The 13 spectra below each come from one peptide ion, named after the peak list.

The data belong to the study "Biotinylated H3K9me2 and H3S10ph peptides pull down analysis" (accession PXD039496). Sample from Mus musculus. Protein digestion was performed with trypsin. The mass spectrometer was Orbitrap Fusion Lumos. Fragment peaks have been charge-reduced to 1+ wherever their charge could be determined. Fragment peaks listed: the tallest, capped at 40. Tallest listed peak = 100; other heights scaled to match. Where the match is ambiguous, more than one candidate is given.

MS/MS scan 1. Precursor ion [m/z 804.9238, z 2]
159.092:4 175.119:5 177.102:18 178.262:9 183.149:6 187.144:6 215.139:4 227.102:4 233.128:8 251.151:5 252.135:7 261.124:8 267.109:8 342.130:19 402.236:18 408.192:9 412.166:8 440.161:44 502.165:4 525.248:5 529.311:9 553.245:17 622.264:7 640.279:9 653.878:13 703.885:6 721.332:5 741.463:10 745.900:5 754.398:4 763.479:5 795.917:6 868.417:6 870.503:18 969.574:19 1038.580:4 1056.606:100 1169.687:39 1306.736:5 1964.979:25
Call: [Acetyl]-MEHLSVELVSGPLR
Estimated confidence: firm
Precursor mass error: -0.7 ppm
Intensity explained: 65%
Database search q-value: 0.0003
Species: Mus musculus
Stretches of unproven order: M1-E2, L8-V9, S10-L13
Peak identities: 1056.61 -> y10, 440.16 -> b3, 1169.69 -> y11, 969.57 -> y9, 870.50 -> y8, 553.25 -> b4, 653.88 -> y12^2, 741.46 -> y7, 640.28 -> b5, 529.31 -> y5, 412.17 -> a3, 267.11 -> int EH, 622.26 -> b5-H2O, 795.92 -> precursor-H2O^2, 1306.74 -> y12, 721.33 -> b6-H2O, 251.15 -> int HL, 175.12 -> y1, 525.25 -> a4

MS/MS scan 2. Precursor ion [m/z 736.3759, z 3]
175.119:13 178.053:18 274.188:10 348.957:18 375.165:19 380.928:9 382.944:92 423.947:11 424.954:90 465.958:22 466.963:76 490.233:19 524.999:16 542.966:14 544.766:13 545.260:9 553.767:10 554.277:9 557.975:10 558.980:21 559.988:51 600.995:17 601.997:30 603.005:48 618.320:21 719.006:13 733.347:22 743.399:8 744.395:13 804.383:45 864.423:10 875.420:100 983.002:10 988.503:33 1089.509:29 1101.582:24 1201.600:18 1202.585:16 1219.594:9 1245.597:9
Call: QNSQVLHNGQLIAADSQEVR
Estimated confidence: good
Precursor mass error: -1.4 ppm
Intensity explained: 36%
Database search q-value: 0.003
Species: Mus musculus
Stretches of unproven order: Q1-N2, S3-Q10, S16-E18
Peak identities: 875.42 -> y8, 804.38 -> y7, 988.50 -> y9, 1089.51 -> b10-NH3, 1101.58 -> y10, 733.35 -> y6, 618.32 -> y5, 1201.60 -> b11-H2O, 1202.59 -> b11-NH3, 544.77 -> b10-H2O^2, 175.12 -> y1, 553.77 -> b10^2, 983.00 -> y18^2, 274.19 -> y2, 545.26 -> b10-NH3^2

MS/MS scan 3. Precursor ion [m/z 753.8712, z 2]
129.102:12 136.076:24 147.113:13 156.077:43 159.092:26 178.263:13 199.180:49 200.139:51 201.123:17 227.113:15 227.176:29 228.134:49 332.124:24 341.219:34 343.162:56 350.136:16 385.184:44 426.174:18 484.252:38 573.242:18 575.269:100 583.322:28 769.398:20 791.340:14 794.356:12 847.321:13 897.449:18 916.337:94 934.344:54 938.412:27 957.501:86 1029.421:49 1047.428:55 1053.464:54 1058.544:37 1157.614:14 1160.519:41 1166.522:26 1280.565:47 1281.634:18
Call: LINIDFTDPDESK
Estimated confidence: firm
Precursor mass error: +1.9 ppm
Intensity explained: 29%
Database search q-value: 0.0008
Species: Mus musculus
Stretches of unproven order: I4-D5, T7-D8, P9-S12
Peak identities: 575.27 -> y5, 343.16 -> int NID, 199.18 -> a2, 1280.57 -> y11, 341.22 -> b3, 227.18 -> b2, 938.41 -> y8, 1166.52 -> y10, 791.34 -> y7, 147.11 -> y1, 129.10 -> y1-H2O

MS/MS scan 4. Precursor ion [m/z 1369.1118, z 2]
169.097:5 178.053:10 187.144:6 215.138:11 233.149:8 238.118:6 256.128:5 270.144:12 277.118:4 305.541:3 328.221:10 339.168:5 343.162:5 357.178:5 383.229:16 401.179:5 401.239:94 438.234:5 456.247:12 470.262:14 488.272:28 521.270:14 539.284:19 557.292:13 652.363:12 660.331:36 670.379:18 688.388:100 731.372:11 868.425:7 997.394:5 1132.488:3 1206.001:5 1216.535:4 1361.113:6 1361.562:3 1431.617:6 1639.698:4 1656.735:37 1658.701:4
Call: TLIFESEC[Carbamidomethyl]TPQSQC[Carbamidomethyl]STHAPSNTNK
Estimated confidence: good
Precursor mass error: -1.1 ppm
Intensity explained: 25%
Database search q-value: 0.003
Species: Mus musculus
Stretches of unproven order: T1-L2, F4-T9, P10-Q11, S12-Q13, C14-T16, P19-K24
Peak identities: 1656.74 -> y15, 660.33 -> y6, 731.37 -> y7, 215.14 -> b2, 328.22 -> b3, 868.43 -> y8, 238.12 -> int APS-H2O, 187.14 -> a2, 1431.62 -> y13, 256.13 -> int APS, 1216.54 -> y11, 1639.70 -> y15-NH3

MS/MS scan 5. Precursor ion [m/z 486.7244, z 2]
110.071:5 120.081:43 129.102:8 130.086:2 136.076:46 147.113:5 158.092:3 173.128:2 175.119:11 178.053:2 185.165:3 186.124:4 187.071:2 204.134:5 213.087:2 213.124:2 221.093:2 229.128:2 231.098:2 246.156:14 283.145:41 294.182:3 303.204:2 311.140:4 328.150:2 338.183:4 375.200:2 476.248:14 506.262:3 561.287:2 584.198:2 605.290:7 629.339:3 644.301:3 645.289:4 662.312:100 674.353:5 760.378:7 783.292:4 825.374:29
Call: FYGETEAR
Estimated confidence: firm
Precursor mass error: -0.6 ppm
Intensity explained: 81%
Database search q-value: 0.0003
Species: Mus musculus
Stretches of unproven order: none
Peak identities: 662.31 -> y6, 136.08 -> Y immonium, 120.08 -> F immonium, 283.15 -> a2, 825.37 -> y7, 476.25 -> y4, 246.16 -> y2, 175.12 -> y1, 605.29 -> y5, 645.29 -> y6-NH3, 311.14 -> b2, 644.30 -> y6-H2O, 158.09 -> y1-NH3, 375.20 -> y3, 231.10 -> int ET, 213.09 -> int ET-H2O, 229.13 -> y2-NH3, 187.07 -> int GE, 221.09 -> int YG

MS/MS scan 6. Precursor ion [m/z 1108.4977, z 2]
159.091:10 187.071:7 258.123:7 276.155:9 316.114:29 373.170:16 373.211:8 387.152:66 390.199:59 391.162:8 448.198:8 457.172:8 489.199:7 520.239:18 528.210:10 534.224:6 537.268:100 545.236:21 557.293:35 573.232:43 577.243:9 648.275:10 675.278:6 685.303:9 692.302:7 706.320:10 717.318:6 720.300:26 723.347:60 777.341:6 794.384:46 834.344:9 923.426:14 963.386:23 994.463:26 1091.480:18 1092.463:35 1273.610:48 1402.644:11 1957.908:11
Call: EEPLSEEEPC[Carbamidomethyl]TSTAVPSPEK
Estimated confidence: good
Precursor mass error: -1.3 ppm
Intensity explained: 15%
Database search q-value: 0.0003
Species: Mus musculus
Stretches of unproven order: P3-E6, P9-V15, P16-S17, E19-K20
Peak identities: 1273.61 -> y12, 557.29 -> y5, 1957.91 -> y18, 1402.64 -> y13, 685.30 -> b6, 276.16 -> y2, 373.21 -> y3

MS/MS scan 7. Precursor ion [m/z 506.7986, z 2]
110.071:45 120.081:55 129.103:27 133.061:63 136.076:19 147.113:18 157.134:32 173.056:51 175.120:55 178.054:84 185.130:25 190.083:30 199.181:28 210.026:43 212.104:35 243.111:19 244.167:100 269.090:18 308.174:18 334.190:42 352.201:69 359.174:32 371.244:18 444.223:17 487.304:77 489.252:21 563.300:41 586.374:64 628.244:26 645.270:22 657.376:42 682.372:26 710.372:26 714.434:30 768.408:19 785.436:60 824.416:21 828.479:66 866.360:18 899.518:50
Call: IANQVAIQR
Estimated confidence: firm
Precursor mass error: +0.1 ppm
Intensity explained: 26%
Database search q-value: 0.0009
Species: Mus musculus
Stretches of unproven order: A6-Q8
Peak identities: 487.30 -> y4, 828.48 -> y7, 586.37 -> y5, 175.12 -> y1, 899.52 -> y8, 157.13 -> a2, 714.43 -> y6, 185.13 -> b2

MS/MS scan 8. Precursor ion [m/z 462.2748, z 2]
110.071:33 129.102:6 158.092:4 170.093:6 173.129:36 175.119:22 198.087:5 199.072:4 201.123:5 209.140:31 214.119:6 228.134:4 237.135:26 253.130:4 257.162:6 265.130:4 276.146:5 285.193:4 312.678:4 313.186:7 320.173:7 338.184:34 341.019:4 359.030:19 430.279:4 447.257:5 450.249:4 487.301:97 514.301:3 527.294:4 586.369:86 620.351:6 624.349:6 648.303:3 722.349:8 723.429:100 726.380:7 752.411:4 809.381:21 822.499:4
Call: TVHVGGVVR
Estimated confidence: firm
Precursor mass error: +0.2 ppm
Intensity explained: 79%
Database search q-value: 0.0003
Species: Mus musculus
Stretches of unproven order: G6-V8
Peak identities: 723.43 -> y7, 487.30 -> y5, 586.37 -> y6, 173.13 -> a2, 338.18 -> b3, 110.07 -> H immonium, 209.14 -> int VH-CO, 237.14 -> int VH, 175.12 -> y1, 320.17 -> b3-H2O, 313.19 -> int VGGV, 257.16 -> y2-NH3, 214.12 -> int VGG, 201.12 -> b2, 430.28 -> y4, 822.50 -> y8, 158.09 -> y1-NH3

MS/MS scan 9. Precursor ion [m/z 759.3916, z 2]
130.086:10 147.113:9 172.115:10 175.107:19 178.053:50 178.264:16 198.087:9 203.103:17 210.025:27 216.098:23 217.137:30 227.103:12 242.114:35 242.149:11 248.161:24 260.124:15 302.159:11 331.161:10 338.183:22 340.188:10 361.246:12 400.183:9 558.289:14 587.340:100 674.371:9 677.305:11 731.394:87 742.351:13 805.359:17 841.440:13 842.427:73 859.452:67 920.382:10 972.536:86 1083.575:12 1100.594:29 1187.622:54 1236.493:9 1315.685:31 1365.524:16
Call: TTGASQLQGSPEITK
Estimated confidence: firm
Precursor mass error: -3.1 ppm
Intensity explained: 76%
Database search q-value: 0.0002
Species: Mus musculus
Stretches of unproven order: P11-E12
Peak identities: 587.34 -> y5, 731.39 -> y7, 972.54 -> y9, 842.43 -> y8-NH3, 859.45 -> y8, 1187.62 -> y11, 242.11 -> b3-H2O, 1315.69 -> y13, 1100.59 -> y10, 248.16 -> y2, 216.10 -> int SQ, 175.11 -> a2, 203.10 -> b2, 260.12 -> b3, 841.44 -> y8-H2O, 227.10 -> int PE, 361.25 -> y3, 1083.58 -> y10-NH3, 242.15 -> int QL, 130.09 -> y1-NH3, 340.19 -> int PEI, 331.16 -> b4, 674.37 -> y6, 400.18 -> b5-H2O, 198.09 -> int SQ-H2O, 147.11 -> y1

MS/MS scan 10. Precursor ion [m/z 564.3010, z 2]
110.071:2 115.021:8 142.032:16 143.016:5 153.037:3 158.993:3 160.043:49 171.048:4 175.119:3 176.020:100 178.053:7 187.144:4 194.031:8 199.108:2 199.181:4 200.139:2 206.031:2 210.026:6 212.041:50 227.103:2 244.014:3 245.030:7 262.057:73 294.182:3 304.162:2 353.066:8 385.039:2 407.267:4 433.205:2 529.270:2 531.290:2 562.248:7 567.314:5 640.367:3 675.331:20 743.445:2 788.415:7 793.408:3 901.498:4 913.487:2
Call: EPLILEEER
Estimated confidence: good
Precursor mass error: +0.4 ppm
Intensity explained: 11%
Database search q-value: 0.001
Species: Mus musculus
Stretches of unproven order: E1-P2
Peak identities: 675.33 -> y5, 562.25 -> y4, 788.42 -> y6, 901.50 -> y7, 175.12 -> y1, 304.16 -> y2, 199.11 -> a2, 433.21 -> y3, 227.10 -> b2

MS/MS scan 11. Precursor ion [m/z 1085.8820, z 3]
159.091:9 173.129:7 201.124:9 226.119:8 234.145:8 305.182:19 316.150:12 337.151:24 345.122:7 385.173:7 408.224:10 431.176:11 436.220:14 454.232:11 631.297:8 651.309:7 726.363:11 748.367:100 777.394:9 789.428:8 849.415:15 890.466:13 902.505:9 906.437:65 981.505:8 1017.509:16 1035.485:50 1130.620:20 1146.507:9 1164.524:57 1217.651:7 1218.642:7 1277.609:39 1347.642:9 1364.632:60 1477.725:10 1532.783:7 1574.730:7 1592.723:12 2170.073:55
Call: EPQVKPQLDLSIDSLDLSLEEGTPC[Carbamidomethyl]SVASK
Estimated confidence: good
Precursor mass error: +0.4 ppm
Intensity explained: 80%
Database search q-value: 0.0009
Species: Mus musculus
Stretches of unproven order: E1-V4, K5-D16, C25-V27, S29-K30
Peak identities: 748.37 -> y7, 906.44 -> y9, 1364.63 -> y13, 1164.52 -> y11, 1035.49 -> y10, 1277.61 -> y12, 337.15 -> b3-H2O, 1130.62 -> b10-H2O, 305.18 -> y3, 849.42 -> y8, 436.22 -> b4-H2O, 316.15 -> int DLS, 454.23 -> b4, 431.18 -> int DSLD, 1477.73 -> y14, 201.12 -> int LS, 902.51 -> b8-H2O, 1146.51 -> y11-H2O, 226.12 -> int PQ, 234.15 -> y2, 981.51 -> b18-NH3^2, 789.43 -> b7-H2O, 345.12 -> int PC[Carbamidomethyl]S, 173.13 -> int LS-CO, 1218.64 -> b11-NH3, 651.31 -> y6, 385.17 -> int EGTP, 1574.73 -> y15-H2O, 1532.78 -> b14-H2O, 1217.65 -> b11-H2O

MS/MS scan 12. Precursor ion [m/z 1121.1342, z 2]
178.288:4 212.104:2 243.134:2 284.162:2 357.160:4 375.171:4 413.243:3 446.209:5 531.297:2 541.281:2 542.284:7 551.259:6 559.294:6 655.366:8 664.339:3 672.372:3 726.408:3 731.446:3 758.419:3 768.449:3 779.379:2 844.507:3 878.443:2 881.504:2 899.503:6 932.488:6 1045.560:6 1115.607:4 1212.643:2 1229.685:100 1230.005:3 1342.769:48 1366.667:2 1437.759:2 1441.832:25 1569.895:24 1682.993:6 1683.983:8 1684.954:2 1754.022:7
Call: LC[Carbamidomethyl]TLALQVLPNSSIGLLATTR
Estimated confidence: good
Precursor mass error: -1.1 ppm
Intensity explained: 77%
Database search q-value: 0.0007
Species: Mus musculus
Stretches of unproven order: L1-T3, P10-I14, G15-R21
Peak identities: 1229.69 -> y12, 1342.77 -> y13, 1441.83 -> y14, 1569.90 -> y15, 1683.98 -> y16 M+1, 1754.02 -> y17, 559.29 -> b5, 1682.99 -> y16, 899.50 -> b8, 446.21 -> int C[Carbamidomethyl]TLA, 375.17 -> b3, 1115.61 -> y11-NH3, 357.16 -> b3-H2O, 731.45 -> y7, 672.37 -> b6, 531.30 -> a5, 541.28 -> b5-H2O, 212.10 -> int PN

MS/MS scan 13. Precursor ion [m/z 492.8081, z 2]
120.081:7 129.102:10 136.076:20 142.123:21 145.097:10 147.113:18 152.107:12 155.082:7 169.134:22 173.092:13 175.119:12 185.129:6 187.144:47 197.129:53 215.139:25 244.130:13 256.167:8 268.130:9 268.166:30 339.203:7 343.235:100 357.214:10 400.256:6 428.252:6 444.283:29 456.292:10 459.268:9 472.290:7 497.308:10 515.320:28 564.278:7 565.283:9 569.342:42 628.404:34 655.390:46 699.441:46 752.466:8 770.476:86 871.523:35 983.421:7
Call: LTAALATPVK
Estimated confidence: firm
Precursor mass error: +0.1 ppm
Intensity explained: 72%
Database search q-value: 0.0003
Species: Mus musculus
Stretches of unproven order: P8-V9
Peak identities: 343.24 -> y3, 770.48 -> y8, 197.13 -> b2-H2O, 187.14 -> a2, 699.44 -> y7, 871.52 -> y9, 628.40 -> y6, 268.17 -> b3-H2O, 444.28 -> y4, 515.32 -> y5, 215.14 -> b2, 147.11 -> y1, 244.13 -> int TAA, 173.09 -> int TA, 145.10 -> int TA-CO, 129.10 -> y1-H2O, 357.21 -> b4, 497.31 -> y5-H2O, 256.17 -> int AAL, 752.47 -> y8-H2O, 155.08 -> int TA-H2O, 339.20 -> b4-H2O, 185.13 -> int AL